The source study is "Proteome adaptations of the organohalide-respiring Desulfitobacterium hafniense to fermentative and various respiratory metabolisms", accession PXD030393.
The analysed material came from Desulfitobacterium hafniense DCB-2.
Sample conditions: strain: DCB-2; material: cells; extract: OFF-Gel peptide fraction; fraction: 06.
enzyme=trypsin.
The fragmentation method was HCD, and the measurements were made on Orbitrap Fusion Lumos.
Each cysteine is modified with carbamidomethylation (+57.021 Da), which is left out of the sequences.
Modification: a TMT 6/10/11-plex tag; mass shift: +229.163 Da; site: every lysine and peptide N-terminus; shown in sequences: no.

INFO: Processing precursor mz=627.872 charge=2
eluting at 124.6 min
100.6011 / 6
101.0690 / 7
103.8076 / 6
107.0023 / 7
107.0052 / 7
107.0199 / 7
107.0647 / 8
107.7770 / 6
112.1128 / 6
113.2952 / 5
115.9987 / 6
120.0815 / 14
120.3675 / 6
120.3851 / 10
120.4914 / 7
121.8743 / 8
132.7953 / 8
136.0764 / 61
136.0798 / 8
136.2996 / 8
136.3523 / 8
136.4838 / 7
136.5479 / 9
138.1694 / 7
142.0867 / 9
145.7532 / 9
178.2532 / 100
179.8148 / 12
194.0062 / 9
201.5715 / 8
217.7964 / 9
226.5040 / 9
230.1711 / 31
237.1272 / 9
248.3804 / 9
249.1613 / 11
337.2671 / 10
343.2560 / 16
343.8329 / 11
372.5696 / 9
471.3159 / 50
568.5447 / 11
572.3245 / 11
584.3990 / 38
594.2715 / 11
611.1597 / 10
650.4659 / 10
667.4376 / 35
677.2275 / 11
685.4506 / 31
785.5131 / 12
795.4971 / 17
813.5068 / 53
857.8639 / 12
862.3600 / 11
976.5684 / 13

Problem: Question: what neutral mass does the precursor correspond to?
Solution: M = (m/z − 1.00728) × 2 = 1253.729 Da.

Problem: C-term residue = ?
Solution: Phenylalanine, written F.

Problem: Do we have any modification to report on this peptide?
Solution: No, there is none to report.

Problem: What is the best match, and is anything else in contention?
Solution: IQLTQYLF
Reliability: confident, 98%

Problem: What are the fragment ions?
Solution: 343.2560 is b1 | 471.3159 is b2 | 584.3990 is b3 | 685.4506 is b4 | 813.5068 is b5 | 976.5684 is b6 | 667.4376 is b4-H2O | 795.4971 is b5-H2O | 785.5131 is a5 | 120.0815 is F immonium | 136.0764 is Y immonium | 230.1711 is tag ion